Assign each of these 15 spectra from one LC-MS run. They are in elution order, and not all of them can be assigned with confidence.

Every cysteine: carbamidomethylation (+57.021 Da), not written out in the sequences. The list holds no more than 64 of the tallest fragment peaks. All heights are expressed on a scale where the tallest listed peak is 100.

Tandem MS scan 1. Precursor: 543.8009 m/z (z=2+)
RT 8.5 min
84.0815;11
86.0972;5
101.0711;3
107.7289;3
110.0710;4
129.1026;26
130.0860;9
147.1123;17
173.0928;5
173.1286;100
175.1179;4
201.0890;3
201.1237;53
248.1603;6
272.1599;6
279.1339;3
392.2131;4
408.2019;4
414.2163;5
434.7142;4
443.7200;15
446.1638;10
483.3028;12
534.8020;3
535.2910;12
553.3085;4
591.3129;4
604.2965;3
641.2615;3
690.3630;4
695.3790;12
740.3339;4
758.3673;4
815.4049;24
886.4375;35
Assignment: RVVQPDGSTK (good, 90%)
Formula: C45H79N15O16
Theoretical neutral mass: 1085.5829 Da
Mass error: +4.0 ppm
Protein match: J domain-containing protein (A0A7M7IRE2)
Order taken from the database: R1-Q4, P5-D6, G7-S8
Ions assigned: 84.0815 Imm-K-NH3, 101.0711 Imm-Q, 129.1026 y1-H2O, 130.0860 y1-NH3, 147.1123 y1, 248.1603 y2, 392.2131 y4, 483.3028 b4, 604.2965 y6, 695.3790 b6

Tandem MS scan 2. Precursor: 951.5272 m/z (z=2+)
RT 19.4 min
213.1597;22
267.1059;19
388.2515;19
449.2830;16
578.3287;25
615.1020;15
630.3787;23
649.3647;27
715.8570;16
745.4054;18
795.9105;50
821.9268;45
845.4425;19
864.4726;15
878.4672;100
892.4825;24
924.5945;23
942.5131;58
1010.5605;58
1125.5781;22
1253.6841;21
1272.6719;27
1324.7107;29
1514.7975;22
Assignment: LVVHEAKDHKDIEQIK (firm, 99%)
Formula: C84H140N24O26
Theoretical neutral mass: 1901.0371 Da
Mass error: +1.5 ppm
Protein match: T-complex protein 1 subunit theta (100116313, A0A7M7J578)
Order taken from the database: L1-V2, H9-K10, I12-E13
Ions assigned: 213.1597 b2, 267.1059 HE internal, 388.2515 y3, 449.2830 b4, 578.3287 b5, 630.3787 y5, 649.3647 b6, 745.4054 y6, 795.9105 y13++, 821.9268 b14++, 845.4425 y14++, 878.4672 b15++, 892.4825 b8, 942.5131 p-H2O++, 1010.5605 y8, 1125.5781 y9, 1253.6841 y10, 1272.6719 b11, 1324.7107 y11, 1514.7975 b13

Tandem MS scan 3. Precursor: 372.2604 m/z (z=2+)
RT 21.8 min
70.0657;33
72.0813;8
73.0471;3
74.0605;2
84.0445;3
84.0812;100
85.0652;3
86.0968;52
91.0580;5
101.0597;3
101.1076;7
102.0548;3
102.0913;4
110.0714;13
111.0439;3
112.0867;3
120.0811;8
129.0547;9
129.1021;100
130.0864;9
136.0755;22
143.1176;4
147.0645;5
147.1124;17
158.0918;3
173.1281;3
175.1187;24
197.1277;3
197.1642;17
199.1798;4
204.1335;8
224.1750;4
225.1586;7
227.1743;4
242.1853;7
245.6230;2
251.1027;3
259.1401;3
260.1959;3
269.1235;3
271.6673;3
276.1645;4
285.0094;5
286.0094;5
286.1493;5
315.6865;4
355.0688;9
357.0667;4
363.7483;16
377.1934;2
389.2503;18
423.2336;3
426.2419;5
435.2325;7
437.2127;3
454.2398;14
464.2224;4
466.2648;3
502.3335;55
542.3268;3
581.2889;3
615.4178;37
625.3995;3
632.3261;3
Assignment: LKIGKGK (tentative, 55%)
Ions assigned: 84.0812 Imm-K-NH3, 86.0968 Imm-L/I, 101.1076 Imm-K, 129.1021 y1-H2O, 130.0864 y1-NH3, 147.1124 y1, 204.1335 y2, 224.1750 b2-H2O, 225.1586 b2-NH3, 242.1853 b2, 363.7483 p-NH3++, 389.2503 y4, 502.3335 y5

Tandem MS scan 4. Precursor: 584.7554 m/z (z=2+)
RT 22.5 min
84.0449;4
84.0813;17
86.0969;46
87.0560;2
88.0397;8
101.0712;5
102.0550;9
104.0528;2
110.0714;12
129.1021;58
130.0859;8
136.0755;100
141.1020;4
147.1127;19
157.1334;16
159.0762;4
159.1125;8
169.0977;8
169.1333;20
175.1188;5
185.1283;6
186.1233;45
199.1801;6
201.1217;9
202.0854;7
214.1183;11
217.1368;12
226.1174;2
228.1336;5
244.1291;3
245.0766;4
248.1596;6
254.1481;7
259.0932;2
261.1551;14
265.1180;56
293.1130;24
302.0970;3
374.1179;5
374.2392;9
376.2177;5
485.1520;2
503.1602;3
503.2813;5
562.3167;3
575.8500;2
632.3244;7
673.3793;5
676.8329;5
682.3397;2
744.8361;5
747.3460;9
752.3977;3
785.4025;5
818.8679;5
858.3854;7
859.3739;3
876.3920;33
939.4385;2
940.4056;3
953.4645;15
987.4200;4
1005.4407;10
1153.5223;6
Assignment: YEEDEELNK (firm, 99%)
Formula: C49H73N11O22
Theoretical neutral mass: 1167.4932 Da
Mass error: +2.6 ppm
Protein match: Heat shock protein 83 (A0A7M7GKI1)
Order taken from the database: none
Ions assigned: 84.0449 Imm-E-H2O, 84.0813 Imm-K-NH3, 86.0969 Imm-L/I, 87.0560 Imm-N, 88.0397 Imm-D, 102.0550 Imm-E, 129.1021 y1-H2O, 130.0859 y1-NH3, 136.0755 Imm-Y, 147.1127 y1, 228.1336 LN internal, 244.1291 y2-NH3, 245.0766 ED internal, 259.0932 EE internal, 261.1551 y2, 265.1180 a2, 293.1130 b2, 374.1179 EED internal, 374.2392 y3, 503.1602 EEDE internal, 503.2813 y4, 632.3244 y5, 747.3460 y6, 858.3854 y7-H2O, 859.3739 y7-NH3, 876.3920 y7, 987.4200 y8-H2O, 1005.4407 y8

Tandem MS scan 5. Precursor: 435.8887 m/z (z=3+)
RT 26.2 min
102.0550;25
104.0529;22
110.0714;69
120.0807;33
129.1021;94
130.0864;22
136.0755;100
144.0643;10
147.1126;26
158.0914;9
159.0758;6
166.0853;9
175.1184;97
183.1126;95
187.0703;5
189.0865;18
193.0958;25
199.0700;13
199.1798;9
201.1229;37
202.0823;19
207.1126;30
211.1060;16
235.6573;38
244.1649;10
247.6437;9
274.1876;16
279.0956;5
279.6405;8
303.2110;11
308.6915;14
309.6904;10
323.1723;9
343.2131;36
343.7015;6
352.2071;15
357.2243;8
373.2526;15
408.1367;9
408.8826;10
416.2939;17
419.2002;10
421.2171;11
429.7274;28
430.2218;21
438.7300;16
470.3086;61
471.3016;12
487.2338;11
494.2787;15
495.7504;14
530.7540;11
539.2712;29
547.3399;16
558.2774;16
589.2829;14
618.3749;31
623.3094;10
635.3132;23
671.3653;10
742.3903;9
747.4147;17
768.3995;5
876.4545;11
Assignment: EVSNEEAMLKR (firm, 99%)
Formula: C53H92N16O20S
Theoretical neutral mass: 1304.6395 Da
Mass error: +3.7 ppm
Protein match: 26S proteasome non-ATPase regulatory subunit 4 (100119629, A0A7M7G659)
Order taken from the database: E1-V2
Ions assigned: 102.0550 a1, 104.0529 Imm-M, 158.0914 y1-NH3, 175.1184 y1, 201.1229 a2, 211.1060 b2-H2O, 303.2110 y2, 309.6904 y5++, 416.2939 y3, 429.7274 y7-H2O++, 430.2218 y7-NH3++, 438.7300 y7++, 487.2338 y8-NH3++, 495.7504 y8++, 530.7540 y9-NH3++, 539.2712 y9++, 547.3399 y4, 618.3749 y5, 747.4147 y6, 876.4545 y7

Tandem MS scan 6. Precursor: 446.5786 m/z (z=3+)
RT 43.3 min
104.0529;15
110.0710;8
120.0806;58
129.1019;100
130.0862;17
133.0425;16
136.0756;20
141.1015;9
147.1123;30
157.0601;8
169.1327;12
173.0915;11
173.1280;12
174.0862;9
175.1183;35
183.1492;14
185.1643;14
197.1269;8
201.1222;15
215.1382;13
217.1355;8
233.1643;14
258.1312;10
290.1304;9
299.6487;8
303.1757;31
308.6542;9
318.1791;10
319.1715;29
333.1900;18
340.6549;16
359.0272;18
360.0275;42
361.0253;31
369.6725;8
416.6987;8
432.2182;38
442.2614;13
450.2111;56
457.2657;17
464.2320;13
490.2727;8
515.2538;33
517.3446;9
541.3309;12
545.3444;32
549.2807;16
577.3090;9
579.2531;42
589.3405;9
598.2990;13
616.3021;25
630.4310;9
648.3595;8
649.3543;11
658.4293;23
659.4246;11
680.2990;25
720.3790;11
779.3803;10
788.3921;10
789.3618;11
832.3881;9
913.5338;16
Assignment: KVLFGLTM[+15.9949]EQR (firm, 99%)
Formula: C59H100N16O17S
Theoretical neutral mass: 1336.7173 Da
Mass error: -2.5 ppm
Protein match: Bifunctional purine biosynthesis protein ATIC (100116524, A0A7M7IVY6)
Order taken from the database: K1-G5
Ions assigned: 104.0529 Imm-M, 120.0806 Imm-F, 175.1183 y1, 258.1312 y4-CH4SO++, 290.1304 y4++, 303.1757 y2, 308.6542 y5-CH4SO++, 318.1791 LFG internal, 340.6549 y5++, 416.6987 y7-H2O++, 432.2182 y3, 515.2538 y4-CH4SO, 517.3446 a5, 545.3444 b5, 579.2531 y4, 616.3021 y5-CH4SO, 630.4310 a6, 658.4293 b6, 680.2990 y5, 832.3881 y7-H2O
Further peaks fit a co-eluting peptide: KVDVVSCVMGSR (3+, m/z 446.23): 319.1715 y3, 442.2614 b4, 450.2111 y4, 541.3309 b5, 549.2807 y5, 788.3921 b7

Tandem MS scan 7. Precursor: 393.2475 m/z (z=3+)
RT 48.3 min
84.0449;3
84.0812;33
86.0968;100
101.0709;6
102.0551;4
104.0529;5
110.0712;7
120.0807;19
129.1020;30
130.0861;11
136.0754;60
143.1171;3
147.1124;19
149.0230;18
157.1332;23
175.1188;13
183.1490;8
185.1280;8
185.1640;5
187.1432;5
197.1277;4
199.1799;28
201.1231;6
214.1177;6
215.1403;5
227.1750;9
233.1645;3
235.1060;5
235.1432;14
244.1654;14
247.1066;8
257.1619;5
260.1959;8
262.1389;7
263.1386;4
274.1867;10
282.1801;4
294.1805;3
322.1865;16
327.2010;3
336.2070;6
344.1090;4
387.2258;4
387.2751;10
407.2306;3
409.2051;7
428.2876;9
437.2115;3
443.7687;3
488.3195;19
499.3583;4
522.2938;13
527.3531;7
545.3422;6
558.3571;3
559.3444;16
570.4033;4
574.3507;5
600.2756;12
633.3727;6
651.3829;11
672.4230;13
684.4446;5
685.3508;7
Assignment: KLSVVYTIVR (firm, 99%)
Formula: C55H96N14O14
Theoretical neutral mass: 1176.7230 Da
Mass error: -2.0 ppm
Protein match: Thioredoxin domain-containing protein (A0A7M7LMU8)
Order taken from the database: K1-V4
Ions assigned: 84.0812 Imm-K-NH3, 86.0968 Imm-L/I, 136.0754 Imm-Y, 175.1188 y1, 257.1619 y2-NH3, 274.1867 y2, 387.2751 y3, 428.2876 b4, 443.7687 b8-H2O++, 488.3195 y4, 499.3583 a5, 527.3531 b5, 633.3727 y5-H2O, 651.3829 y5

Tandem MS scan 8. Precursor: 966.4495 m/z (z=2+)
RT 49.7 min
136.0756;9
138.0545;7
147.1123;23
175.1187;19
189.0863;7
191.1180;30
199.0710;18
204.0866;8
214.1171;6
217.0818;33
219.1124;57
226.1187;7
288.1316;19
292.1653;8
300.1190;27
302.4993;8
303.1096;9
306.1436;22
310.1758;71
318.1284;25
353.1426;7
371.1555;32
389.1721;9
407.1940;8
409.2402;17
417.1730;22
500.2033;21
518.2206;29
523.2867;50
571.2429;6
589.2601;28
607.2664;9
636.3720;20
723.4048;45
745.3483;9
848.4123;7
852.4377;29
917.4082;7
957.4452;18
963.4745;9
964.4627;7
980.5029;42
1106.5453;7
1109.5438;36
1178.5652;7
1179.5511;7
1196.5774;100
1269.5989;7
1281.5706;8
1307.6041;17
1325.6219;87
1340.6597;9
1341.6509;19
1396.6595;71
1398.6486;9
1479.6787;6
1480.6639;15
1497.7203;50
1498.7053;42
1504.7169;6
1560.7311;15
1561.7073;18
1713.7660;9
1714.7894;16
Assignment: FASETAESEQESLNVYK (firm, 99%)
Formula: C83H126N20O33
Theoretical neutral mass: 1930.8796 Da
Mass error: +2.5 ppm
Order taken from the database: F1-A2
Ions assigned: 136.0756 Imm-Y, 147.1123 y1, 189.0863 SE-CO internal, 191.1180 a2, 199.0710 SE-H2O internal, 214.1171 NV internal, 217.0818 SE internal, 219.1124 b2, 288.1316 b3-H2O, 292.1653 y2-H2O, 300.1190 SET-H2O internal, 306.1436 b3, 310.1758 y2, 318.1284 SET internal, 409.2402 y3, 417.1730 b4-H2O, 518.2206 b5-H2O, 523.2867 y4, 589.2601 b6-H2O, 607.2664 b6, 636.3720 y5, 723.4048 y6, 852.4377 y7, 957.4452 p-H2O++, 963.4745 y8-NH3, 980.5029 y8, 1109.5438 y9, 1178.5652 y10-H2O, 1179.5511 y10-NH3, 1196.5774 y10, 1307.6041 y11-H2O, 1325.6219 y11, 1396.6595 y12, 1479.6787 y13-H2O, 1480.6639 y13-NH3, 1497.7203 y13, 1713.7660 y15

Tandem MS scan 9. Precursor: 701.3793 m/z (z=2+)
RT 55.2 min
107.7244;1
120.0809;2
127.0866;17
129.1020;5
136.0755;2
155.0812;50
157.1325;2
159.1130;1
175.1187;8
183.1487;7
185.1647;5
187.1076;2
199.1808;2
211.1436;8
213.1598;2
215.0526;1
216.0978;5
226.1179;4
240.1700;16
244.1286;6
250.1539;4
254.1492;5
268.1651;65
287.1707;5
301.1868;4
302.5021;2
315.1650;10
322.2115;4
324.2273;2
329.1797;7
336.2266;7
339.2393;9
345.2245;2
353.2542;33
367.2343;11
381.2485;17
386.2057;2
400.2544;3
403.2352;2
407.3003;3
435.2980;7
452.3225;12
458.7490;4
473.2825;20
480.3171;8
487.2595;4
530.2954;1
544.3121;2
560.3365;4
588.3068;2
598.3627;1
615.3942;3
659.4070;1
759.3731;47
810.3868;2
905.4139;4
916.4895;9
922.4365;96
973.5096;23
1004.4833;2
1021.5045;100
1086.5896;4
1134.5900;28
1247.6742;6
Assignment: GPLIVYGNDQGIR (firm, 99%)
Formula: C62H100N18O19
Theoretical neutral mass: 1400.7412 Da
Mass error: +2.0 ppm
Protein match: Large ribosomal subunit protein uL4 C-terminal domain-containing protein (100114585, A0A7M7G9F4)
Order taken from the database: G1-P2, G7-N8, G11-I12
Ions assigned: 127.0866 a2, 136.0755 Imm-Y, 155.0812 b2, 175.1187 y1, 183.1487 PL-CO internal, 185.1647 IV-CO internal, 211.1436 PL internal, 213.1598 IV internal, 240.1700 a3, 250.1539 b3-H2O, 268.1651 b3, 324.2273 PLI internal, 345.2245 y3, 353.2542 a4, 381.2485 b4, 452.3225 a5, 473.2825 y4, 480.3171 b5, 588.3068 y5, 759.3731 y7, 905.4139 y8-NH3, 922.4365 y8, 1004.4833 y9-NH3, 1021.5045 y9, 1134.5900 y10, 1247.6742 y11

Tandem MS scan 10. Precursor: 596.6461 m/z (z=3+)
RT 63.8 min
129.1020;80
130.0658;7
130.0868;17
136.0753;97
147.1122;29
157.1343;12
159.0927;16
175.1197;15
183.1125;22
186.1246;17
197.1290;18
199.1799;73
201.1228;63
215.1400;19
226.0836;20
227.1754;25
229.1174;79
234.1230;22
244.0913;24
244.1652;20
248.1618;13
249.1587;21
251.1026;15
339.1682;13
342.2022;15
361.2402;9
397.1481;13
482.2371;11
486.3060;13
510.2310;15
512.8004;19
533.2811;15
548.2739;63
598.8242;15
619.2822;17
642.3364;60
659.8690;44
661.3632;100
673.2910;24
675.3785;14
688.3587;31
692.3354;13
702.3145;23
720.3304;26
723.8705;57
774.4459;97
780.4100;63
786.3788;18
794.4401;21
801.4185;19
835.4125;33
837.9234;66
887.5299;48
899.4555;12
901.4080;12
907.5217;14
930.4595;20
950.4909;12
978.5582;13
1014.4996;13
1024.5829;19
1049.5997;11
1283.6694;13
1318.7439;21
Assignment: IDLYSGDHLIISTNAR (firm, 99%)
Formula: C78H126N22O26
Theoretical neutral mass: 1786.9214 Da
Mass error: -2.7 ppm
Protein match: Glucosidase II subunit alpha (A0A7M6URH4)
Order taken from the database: G6-D7, S12-A15
Ions assigned: 136.0753 Imm-Y, 175.1197 y1, 199.1799 LI-CO internal, 201.1228 a2, 227.1754 LI internal, 229.1174 b2, 251.1026 YS internal, 342.2022 b3, 397.1481 SGDH internal, 512.8004 y9++, 548.2739 y5, 598.8242 y11++, 642.3364 y12++, 661.3632 y6, 723.8705 y13++, 774.4459 y7, 780.4100 y14++, 837.9234 y15++, 887.5299 y8, 901.4080 b8, 1014.4996 b9, 1024.5829 y9, 1283.6694 y12

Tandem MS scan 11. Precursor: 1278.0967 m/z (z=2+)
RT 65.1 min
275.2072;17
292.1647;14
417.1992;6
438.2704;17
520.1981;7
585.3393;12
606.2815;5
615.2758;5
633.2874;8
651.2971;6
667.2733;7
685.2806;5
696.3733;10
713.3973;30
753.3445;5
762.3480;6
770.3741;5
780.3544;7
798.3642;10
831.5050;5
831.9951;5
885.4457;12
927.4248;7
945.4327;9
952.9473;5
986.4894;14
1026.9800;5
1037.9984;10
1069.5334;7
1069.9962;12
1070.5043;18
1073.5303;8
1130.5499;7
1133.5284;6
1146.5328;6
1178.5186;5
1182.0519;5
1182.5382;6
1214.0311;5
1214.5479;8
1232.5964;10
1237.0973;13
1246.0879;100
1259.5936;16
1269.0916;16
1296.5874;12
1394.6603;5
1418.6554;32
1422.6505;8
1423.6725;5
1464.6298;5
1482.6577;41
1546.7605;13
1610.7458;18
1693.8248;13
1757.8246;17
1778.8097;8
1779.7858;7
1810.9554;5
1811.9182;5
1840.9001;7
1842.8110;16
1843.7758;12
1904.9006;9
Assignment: LSTDSFFFKGEYM[+15.9949]TGDQFYKK (firm, 99%)
Formula: C119H167N25O36S
Theoretical neutral mass: 2554.1726 Da
Mass error: +2.4 ppm
Order taken from the database: L1-D4, S5-F6, G15-D16
Ions assigned: 275.2072 y2, 292.1647 YK internal, 417.1992 b4, 438.2704 y3, 585.3393 y4, 633.2874 b6-H2O, 651.2971 b6, 696.3733 y5-NH3, 713.3973 y5, 770.3741 a7, 780.3544 b7-H2O, 798.3642 b7, 885.4457 y7, 927.4248 b8-H2O, 945.4327 b8, 952.9473 y15++, 986.4894 y8, 1037.9984 y17-CH4SO++, 1069.5334 y9-CH4SO, 1069.9962 y17++, 1070.5043 y17++ M+1, 1073.5303 b9, 1130.5499 b10, 1133.5284 y9, 1232.5964 y10-CH4SO, 1246.0879 p-CH4SO++, 1259.5936 b11, 1269.0916 p-H2O++, 1296.5874 y10, 1394.6603 a12, 1418.6554 y12-CH4SO, 1422.6505 b12, 1482.6577 y12, 1546.7605 y13-CH4SO, 1610.7458 y13, 1693.8248 y14-CH4SO, 1757.8246 y14, 1840.9001 y15-CH4SO, 1904.9006 y15

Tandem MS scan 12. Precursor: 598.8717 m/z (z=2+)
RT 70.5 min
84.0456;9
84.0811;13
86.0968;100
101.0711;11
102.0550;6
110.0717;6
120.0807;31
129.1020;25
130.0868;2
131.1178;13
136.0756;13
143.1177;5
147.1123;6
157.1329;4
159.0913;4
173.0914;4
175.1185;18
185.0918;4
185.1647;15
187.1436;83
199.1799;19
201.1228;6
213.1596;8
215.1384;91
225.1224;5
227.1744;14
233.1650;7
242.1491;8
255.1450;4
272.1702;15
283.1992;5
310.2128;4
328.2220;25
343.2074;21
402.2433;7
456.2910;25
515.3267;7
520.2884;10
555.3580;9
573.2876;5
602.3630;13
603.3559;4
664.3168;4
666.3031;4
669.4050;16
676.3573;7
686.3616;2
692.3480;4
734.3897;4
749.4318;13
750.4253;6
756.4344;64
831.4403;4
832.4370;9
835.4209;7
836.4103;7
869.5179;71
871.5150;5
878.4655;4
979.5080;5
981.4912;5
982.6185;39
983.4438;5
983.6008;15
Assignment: TLILSNVIAPR (firm, 99%)
Formula: C54H97N15O15
Theoretical neutral mass: 1195.7289 Da
Mass error: -0.0 ppm
Order taken from the database: T1-L2
Ions assigned: 86.0968 Imm-L/I, 175.1185 y1, 185.1647 VI-CO internal, 187.1436 a2, 199.1799 LI-CO internal, 201.1228 LS internal, 213.1596 VI internal, 215.1384 b2, 227.1744 LI internal, 255.1450 y2-NH3, 272.1702 y2, 310.2128 b3-H2O, 328.2220 b3, 343.2074 y3, 456.2910 y4, 555.3580 y5, 669.4050 y6, 756.4344 y7, 869.5179 y8

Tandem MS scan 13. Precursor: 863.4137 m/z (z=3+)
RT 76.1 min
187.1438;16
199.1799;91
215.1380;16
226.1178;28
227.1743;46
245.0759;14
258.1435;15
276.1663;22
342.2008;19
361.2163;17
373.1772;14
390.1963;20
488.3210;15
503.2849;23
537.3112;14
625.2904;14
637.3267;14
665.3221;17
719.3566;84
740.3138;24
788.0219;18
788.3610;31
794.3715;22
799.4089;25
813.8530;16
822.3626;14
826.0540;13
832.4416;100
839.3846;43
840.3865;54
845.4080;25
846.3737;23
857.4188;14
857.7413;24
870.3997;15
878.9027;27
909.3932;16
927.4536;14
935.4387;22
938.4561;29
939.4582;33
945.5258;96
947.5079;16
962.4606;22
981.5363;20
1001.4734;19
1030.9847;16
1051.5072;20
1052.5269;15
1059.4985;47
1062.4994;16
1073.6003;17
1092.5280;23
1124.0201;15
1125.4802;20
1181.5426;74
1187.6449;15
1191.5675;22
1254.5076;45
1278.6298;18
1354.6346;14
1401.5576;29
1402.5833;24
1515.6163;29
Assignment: LIDEGHEDSEEFNKLISELNEK (firm, 99%)
Formula: C111H174N28O43
Theoretical neutral mass: 2587.2290 Da
Mass error: -3.7 ppm
Order taken from the database: S9-E10, S17-E18, N20-K22
Ions assigned: 199.1799 a2, 227.1743 b2, 245.0759 DE internal, 258.1435 y2-H2O, 342.2008 b3, 373.1772 y3-NH3, 390.1963 y3, 503.2849 y4, 537.3112 y9++, 637.3267 a6, 665.3221 b6, 719.3566 y6, 788.0219 y20+++, 788.3610 y20+++ M+1, 794.3715 b7, 813.8530 b14-NH3++, 822.3626 b14++, 832.4416 y7, 857.4188 p-H2O+++, 857.7413 p-NH3+++, 870.3997 b15-NH3++, 878.9027 b15++, 909.3932 b8, 935.4387 b16++, 945.5258 y8, 962.4606 y16++, 1030.9847 y17++, 1059.4985 y18++, 1073.6003 y9, 1124.0201 y19++, 1125.4802 b10, 1181.5426 y20++, 1187.6449 y10, 1254.5076 b11, 1401.5576 b12, 1515.6163 b13

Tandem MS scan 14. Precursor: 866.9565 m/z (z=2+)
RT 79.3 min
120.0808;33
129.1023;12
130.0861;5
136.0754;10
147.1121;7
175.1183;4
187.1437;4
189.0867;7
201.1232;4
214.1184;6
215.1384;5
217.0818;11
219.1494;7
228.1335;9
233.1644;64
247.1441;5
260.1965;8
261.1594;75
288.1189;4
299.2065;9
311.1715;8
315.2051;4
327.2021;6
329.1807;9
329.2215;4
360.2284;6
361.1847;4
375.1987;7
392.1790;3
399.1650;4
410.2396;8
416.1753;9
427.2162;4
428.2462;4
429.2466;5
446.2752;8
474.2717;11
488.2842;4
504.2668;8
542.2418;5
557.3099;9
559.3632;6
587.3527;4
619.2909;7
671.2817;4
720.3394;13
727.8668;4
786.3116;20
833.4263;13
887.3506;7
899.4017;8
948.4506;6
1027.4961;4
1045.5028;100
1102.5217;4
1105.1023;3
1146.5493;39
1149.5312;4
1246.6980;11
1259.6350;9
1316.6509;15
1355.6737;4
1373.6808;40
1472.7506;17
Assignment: IFVGGLTPDITDEDIK (firm, 99%)
Formula: C78H125N17O27
Theoretical neutral mass: 1731.8931 Da
Mass error: +3.1 ppm
Protein match: RRM domain-containing protein (100119193, A0A7M7H8J1)
Order taken from the database: I1-F2, E13-D14
Ions assigned: 120.0808 Imm-F, 129.1023 y1-H2O, 130.0861 y1-NH3, 147.1121 y1, 187.1437 LT-CO internal, 189.0867 TD-CO internal, 214.1184 VGG internal, 215.1384 LT internal, 217.0818 TD internal, 219.1494 FV-CO internal, 228.1335 GGL internal, 233.1644 a2, 247.1441 FV internal, 260.1965 y2, 261.1594 b2, 327.2021 VGGL internal, 329.1807 GGLT internal, 360.2284 b3, 361.1847 FVGG internal, 427.2162 LTPD internal, 446.2752 a5, 474.2717 b5, 504.2668 y4, 542.2418 PDITD internal, 559.3632 a6, 587.3527 b6, 619.2909 y5, 720.3394 y6, 727.8668 y14-H2O++, 833.4263 y7, 948.4506 y8, 1027.4961 y9-H2O, 1045.5028 y9, 1146.5493 y10, 1259.6350 y11, 1316.6509 y12, 1355.6737 y13-H2O, 1373.6808 y13, 1472.7506 y14

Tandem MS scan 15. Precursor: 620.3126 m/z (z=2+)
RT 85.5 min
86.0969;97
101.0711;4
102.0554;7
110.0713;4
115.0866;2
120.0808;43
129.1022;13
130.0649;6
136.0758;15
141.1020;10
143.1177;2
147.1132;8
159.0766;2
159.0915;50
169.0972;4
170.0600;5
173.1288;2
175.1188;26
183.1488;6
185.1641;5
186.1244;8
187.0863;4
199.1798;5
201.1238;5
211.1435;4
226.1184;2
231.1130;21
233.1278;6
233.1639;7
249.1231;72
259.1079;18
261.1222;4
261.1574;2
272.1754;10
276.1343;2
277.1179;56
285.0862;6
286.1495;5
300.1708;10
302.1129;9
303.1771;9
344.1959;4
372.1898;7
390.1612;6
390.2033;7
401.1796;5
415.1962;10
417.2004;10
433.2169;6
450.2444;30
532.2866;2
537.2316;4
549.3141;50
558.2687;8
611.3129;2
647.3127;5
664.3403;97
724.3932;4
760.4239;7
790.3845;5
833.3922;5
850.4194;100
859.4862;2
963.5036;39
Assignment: EFLWDVFQR (firm, 99%)
Formula: C60H82N14O15
Theoretical neutral mass: 1238.6084 Da
Mass error: +1.8 ppm
Protein match: Programmed cell death protein 6 (100118174, A0A7M7Q6B5)
Order taken from the database: E1-F2
Ions assigned: 86.0969 Imm-L/I, 101.0711 Imm-Q, 102.0554 a1, 120.0808 Imm-F, 159.0915 Imm-W, 175.1188 y1, 233.1639 FL-CO internal, 249.1231 a2, 259.1079 b2-H2O, 261.1574 FL internal, 272.1754 LW-CO internal, 276.1343 FQ internal, 277.1179 b2, 286.1495 y2-NH3, 300.1708 LW internal, 302.1129 WD internal, 303.1771 y2, 372.1898 b3-H2O, 390.2033 b3, 401.1796 WDV internal, 415.1962 LWD internal, 417.2004 y6-NH3++, 433.2169 y3-NH3, 450.2444 y3, 532.2866 y4-NH3, 549.3141 y4, 558.2687 b4-H2O, 647.3127 y5-NH3, 664.3403 y5, 833.3922 y6-NH3, 850.4194 y6, 963.5036 y7

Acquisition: Biological source: Nasonia vitripennis. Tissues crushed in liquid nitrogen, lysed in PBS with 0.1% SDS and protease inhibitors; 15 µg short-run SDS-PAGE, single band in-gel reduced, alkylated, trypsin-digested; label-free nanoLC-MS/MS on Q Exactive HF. The protein sample was treated with trypsin for digestion. Instrument used: Q Exactive HF.